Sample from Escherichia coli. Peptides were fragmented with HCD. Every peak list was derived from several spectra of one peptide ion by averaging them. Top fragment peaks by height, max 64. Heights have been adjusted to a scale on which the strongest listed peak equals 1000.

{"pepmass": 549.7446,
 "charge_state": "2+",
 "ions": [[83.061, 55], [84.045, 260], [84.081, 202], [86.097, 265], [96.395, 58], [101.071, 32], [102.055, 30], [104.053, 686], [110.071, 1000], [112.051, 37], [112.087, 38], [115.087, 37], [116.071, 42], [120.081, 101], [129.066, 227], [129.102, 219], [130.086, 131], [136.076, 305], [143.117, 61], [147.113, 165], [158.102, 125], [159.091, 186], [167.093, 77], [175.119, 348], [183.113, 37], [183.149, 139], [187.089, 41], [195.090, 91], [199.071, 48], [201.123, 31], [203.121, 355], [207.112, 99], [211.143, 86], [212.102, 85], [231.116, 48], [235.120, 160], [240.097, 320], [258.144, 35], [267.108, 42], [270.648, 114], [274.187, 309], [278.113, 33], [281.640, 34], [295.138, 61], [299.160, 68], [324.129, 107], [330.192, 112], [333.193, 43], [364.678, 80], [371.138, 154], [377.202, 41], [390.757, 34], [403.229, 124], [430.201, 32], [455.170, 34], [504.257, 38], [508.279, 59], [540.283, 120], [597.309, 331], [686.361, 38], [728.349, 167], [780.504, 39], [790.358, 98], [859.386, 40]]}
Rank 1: Q[Gln->pyro-Glu]QMMGHEVR, probability 99%
Modified residues: cyclisation to pyroglutamate on Q1 | Molecular formula: C44H71N15O14S2 | Backbone bonds with an ion: 7 of 8 | Order taken from the database: Q1-Q2
Identified fragments: y1 +R (175.119); y2 +V (274.187); y3 +E (403.229); y4 +H (540.283); y4++ (270.648); y5 +G (597.309); y5++ (299.160); y6 +M (728.349); y6++ (364.678); y7 +M (859.386); y7++ (430.201); b2 +Q[Gln->pyro-Glu]Q (240.097); b3 +M (371.138); a1 (84.045); a2 (212.102); int GH-CO (167.093); int GH (195.090); int HE (267.108); int GHE (324.129); int MGHE (455.170); imm Q (101.071); imm E (102.055); imm M (104.053); imm H (110.071); imm R-NH3 (112.087)